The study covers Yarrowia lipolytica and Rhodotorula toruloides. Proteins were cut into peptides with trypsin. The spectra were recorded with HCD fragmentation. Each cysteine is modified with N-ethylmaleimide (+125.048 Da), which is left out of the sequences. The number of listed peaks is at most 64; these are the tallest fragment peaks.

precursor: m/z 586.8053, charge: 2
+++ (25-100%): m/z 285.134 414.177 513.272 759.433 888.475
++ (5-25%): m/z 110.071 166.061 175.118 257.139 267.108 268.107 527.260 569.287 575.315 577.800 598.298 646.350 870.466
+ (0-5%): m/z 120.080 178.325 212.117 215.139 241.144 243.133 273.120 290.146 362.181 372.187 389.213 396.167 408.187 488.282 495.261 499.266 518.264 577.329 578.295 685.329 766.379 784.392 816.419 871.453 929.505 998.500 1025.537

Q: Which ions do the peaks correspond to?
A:
110.071	imm. H
120.080	imm. F
175.118	y(1)
215.139	internal EL-CO
243.133	internal EL
257.139	a(2)
267.108	internal HE
273.120	y(2)-NH3
285.134	b(2)
290.146	y(2)
372.187	y(3)-NH3
389.213	y(3)
396.167	b(3)-H2O
414.177	b(3)
488.282	y(4)
499.266	a(4)
513.272	y(9) 2+
527.260	b(4)
575.315	y(5)
577.800	p-H2O 2+
578.295	p-NH3 2+
598.298	b(5)
646.350	y(6)
685.329	b(6)
759.433	y(7)
784.392	b(7)
870.466	y(8)-H2O
871.453	y(8)-NH3
888.475	y(8)
998.500	b(9)
1025.537	y(9)

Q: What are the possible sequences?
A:
- FHELASVVDR (confidence 99%)

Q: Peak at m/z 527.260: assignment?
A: That peak, m/z 527.260, is b(4): the first 4 residues (FHEL), charge 1+.

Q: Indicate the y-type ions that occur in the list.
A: y1, y2, y3, y4, y5, y6, y7, y8 and y9.

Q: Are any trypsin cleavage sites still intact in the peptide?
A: Count: 0.